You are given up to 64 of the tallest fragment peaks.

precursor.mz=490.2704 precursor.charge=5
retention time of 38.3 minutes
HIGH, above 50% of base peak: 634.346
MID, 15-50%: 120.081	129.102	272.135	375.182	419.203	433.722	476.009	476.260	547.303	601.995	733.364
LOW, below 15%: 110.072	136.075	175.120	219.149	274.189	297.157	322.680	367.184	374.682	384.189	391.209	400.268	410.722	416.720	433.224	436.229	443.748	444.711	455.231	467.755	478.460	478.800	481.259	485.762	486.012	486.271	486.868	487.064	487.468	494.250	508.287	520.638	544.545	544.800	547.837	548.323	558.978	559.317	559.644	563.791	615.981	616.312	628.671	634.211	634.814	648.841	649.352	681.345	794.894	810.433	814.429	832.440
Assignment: RDFKPEDVQRYLERIVEVR
Reliability: 99%
Also possible: -
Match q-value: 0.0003 | Protein match: Nitroreductase (Amuc_1440, B2UKY9) | Position in protein: 88-106 | Measured neutral mass: 2446.316 Da
Explained peaks:
F immonium	120.081
Y immonium	136.075
y(1)	175.120
b(2)	272.135
y(2)	274.189
b(5)^2+	322.680
a(3)	391.209
b(3)	419.203
b(7)^2+	444.711
precursor-NH3^5+	486.868
precursor-NH3^5+ isotope	487.064
b(8)^2+	494.250
y(12)^3+	520.638
b(4)	547.303
y(13)^3+	558.978
y(13)^3+ isotope	559.317
y(14)^3+	601.995
y(15)^3+	634.346
b(15)^3+	649.352

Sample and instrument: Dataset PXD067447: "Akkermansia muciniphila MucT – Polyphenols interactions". The sample analysed here came from Akkermansia muciniphila ATCC BAA-835. Conditions of this sample: strain: MucT (ATCC BAA-835); material: cells; medium: basal medium; treatment: vehicle control; time: 12 h. The enzyme used for digestion was trypsin. Run on Orbitrap Exploris 480, fragmented with HCD.